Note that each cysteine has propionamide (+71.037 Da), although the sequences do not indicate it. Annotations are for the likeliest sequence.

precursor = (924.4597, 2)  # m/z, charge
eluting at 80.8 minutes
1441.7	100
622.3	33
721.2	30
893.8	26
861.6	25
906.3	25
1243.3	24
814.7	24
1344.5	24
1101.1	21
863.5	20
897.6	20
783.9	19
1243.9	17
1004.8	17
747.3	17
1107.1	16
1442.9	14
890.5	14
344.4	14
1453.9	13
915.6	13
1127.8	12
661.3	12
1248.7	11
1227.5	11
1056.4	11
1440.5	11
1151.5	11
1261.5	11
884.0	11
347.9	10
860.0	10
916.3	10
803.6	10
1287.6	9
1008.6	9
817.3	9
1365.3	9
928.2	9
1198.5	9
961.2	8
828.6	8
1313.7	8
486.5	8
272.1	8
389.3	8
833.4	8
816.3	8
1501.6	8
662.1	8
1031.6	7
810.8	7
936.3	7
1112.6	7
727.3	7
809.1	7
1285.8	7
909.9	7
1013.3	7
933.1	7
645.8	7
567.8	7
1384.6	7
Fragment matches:
622.3: y_12²⁺
1344.5: y_13 +T
1441.7: y_14 +P
721.2: y_14²⁺
916.3: b_9
389.3: b_4-H2O
1384.6: b_14-NH3
817.3: b_8 or y_8
915.6: precursor-H2O²⁺
1442.9: y_14+i
Ranked matches:
1) VGSYPTPDVDDIAAVNSK, 90%
Monoisotopic mass: 1846.8949 Da
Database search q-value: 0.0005
Source protein: Bifunctional protein GlmU (glmU, A0A4P9C7J8)
Position in protein: 212-229
Taxon: Eubacterium maltosivorans
Precursor neutral mass: 1846.905 Da

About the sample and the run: The biological material was derived from Eubacterium maltosivorans. Sample conditions: material: cells; time: late exponential phase. Proteolysis was carried out with trypsin. The peptide ions were fragmented by CID; the mass spectrometer was LTQ Orbitrap. The fragment scans are low resolution (about ±0.5 m/z).